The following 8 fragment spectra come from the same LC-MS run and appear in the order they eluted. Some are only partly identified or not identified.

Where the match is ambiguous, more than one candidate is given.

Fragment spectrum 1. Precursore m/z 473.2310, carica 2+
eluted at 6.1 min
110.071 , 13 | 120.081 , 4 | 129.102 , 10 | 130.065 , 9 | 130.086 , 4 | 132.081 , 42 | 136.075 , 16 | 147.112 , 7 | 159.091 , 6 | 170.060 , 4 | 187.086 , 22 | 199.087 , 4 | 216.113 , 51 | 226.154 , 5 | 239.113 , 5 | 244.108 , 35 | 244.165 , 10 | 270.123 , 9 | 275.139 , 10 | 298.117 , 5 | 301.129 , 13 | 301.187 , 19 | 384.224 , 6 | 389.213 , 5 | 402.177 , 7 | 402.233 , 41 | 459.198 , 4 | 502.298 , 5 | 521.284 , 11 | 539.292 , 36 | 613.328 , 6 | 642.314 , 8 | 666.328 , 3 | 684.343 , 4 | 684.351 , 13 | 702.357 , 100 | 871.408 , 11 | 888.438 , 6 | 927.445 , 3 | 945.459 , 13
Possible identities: no peptide assigned

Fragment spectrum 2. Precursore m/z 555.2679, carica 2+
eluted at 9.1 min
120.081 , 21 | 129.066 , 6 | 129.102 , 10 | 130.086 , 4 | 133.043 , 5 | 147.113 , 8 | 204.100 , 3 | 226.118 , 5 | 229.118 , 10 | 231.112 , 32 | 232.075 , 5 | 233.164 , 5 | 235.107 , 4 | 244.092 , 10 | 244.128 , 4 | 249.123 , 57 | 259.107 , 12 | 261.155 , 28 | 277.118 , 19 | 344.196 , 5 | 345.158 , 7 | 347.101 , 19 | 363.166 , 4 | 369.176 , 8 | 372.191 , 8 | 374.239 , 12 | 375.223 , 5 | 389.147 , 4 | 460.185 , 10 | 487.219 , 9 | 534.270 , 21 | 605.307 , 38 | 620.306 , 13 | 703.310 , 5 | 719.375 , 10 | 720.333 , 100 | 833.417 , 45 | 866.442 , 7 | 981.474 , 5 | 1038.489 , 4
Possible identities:
* EFIDAC[+57.0215]LNK [almost certain]
Identified fragments:
- y6, 720.333
- a2, 249.123
- y7, 833.417
- y5, 605.307
- y2, 261.155
- immonium F, 120.081
- y4, 534.270
- b2, 277.118
- internal DAC[+57.0215], 347.101
- y3, 374.239
- b2-H2O, 259.107
- internal ID, 229.118
- internal IDAC[+57.0215], 460.185
- y1-H2O, 129.102
- b4-H2O, 487.219
- y1, 147.113
- b3-H2O, 372.191
- internal AC[+57.0215]L, 345.158
- internal AC[+57.0215], 232.075
- y6-NH3, 703.310
- immonium C(cam), 133.043
- y2-NH3, 244.128
- y1-NH3, 130.086

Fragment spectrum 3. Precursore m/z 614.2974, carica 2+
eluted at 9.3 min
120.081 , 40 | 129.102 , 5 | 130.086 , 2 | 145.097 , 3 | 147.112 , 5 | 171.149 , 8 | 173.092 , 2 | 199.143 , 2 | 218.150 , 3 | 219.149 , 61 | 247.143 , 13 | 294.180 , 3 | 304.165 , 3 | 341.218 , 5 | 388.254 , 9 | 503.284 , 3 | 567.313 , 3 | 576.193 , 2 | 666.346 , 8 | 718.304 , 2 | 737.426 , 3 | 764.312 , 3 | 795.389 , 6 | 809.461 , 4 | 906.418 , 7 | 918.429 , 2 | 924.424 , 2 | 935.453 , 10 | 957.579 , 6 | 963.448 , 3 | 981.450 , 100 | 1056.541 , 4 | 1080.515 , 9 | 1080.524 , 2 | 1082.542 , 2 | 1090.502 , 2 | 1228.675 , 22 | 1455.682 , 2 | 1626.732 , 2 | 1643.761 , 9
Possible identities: no confident match

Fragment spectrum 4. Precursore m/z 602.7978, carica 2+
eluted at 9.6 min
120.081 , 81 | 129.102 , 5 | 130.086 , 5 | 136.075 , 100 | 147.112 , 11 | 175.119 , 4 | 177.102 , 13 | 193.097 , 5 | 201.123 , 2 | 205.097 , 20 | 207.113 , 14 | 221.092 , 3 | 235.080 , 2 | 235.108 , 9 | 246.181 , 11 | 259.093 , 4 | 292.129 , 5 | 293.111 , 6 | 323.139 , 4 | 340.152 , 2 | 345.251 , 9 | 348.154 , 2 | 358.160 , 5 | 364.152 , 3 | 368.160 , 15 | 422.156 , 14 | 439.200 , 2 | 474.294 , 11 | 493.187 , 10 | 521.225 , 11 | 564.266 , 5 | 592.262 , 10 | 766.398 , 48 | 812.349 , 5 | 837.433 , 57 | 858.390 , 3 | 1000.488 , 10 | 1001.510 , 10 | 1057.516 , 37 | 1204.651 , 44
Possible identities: unknown

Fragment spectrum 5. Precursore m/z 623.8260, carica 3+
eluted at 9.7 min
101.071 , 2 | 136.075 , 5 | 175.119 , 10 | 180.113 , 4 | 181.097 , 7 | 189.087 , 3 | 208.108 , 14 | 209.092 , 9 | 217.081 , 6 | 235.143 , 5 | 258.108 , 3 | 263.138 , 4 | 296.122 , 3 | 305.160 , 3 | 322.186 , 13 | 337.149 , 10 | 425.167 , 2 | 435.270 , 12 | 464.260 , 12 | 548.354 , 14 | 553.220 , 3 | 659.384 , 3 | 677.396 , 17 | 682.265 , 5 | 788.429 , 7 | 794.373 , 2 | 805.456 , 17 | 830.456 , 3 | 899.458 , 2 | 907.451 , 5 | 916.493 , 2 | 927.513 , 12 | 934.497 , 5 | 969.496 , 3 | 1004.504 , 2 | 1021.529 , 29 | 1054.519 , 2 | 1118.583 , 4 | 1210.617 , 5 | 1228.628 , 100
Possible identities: unassigned
Part of the spectrum fits: QPSEQELLFR (2+), giving y1 175.119, y2 322.186, y3 435.270, y4 548.354, y5 677.396, y6 805.456, y7 934.497, y8 1021.529, y9 1118.583

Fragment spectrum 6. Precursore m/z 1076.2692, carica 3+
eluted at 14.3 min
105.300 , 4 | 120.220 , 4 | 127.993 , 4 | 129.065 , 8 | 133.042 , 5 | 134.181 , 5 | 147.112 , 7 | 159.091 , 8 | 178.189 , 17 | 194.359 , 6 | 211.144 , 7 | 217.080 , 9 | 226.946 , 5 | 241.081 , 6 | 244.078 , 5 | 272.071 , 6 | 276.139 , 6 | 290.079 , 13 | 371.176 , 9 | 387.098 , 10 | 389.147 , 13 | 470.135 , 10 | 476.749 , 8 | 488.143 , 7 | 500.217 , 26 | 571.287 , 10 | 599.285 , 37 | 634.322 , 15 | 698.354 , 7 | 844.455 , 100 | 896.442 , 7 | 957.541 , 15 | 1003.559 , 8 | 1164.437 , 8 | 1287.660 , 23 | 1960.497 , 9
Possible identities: not identified

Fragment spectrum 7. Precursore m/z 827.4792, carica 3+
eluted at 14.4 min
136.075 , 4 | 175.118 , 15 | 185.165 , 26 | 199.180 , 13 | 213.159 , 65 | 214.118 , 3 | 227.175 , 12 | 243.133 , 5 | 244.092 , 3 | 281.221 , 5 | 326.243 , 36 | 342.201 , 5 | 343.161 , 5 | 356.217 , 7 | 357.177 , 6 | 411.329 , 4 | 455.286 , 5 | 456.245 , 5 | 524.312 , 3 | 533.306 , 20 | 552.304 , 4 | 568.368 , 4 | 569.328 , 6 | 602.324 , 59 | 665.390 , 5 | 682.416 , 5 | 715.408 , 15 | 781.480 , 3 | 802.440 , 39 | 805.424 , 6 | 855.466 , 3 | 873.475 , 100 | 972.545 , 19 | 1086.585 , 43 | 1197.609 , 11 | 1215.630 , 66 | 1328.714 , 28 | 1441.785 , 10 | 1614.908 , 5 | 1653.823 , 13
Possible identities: no reliable match

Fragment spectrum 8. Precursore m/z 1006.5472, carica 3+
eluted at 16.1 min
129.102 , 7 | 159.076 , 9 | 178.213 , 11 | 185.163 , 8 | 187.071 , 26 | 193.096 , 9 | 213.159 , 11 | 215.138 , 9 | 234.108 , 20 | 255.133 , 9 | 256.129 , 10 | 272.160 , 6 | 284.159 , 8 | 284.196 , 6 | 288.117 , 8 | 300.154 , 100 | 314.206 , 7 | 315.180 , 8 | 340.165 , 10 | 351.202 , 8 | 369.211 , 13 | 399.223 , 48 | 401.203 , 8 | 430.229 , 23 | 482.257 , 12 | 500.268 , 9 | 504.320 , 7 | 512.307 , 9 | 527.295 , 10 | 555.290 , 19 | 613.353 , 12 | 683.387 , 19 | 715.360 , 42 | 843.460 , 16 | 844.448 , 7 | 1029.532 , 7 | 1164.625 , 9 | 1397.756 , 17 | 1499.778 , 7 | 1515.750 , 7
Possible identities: no reliable match

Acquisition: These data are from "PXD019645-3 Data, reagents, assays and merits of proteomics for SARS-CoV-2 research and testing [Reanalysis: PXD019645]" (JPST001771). Sample conditions: material: cells. Digestion was done with trypsin. Instrument used: Orbitrap Fusion Lumos.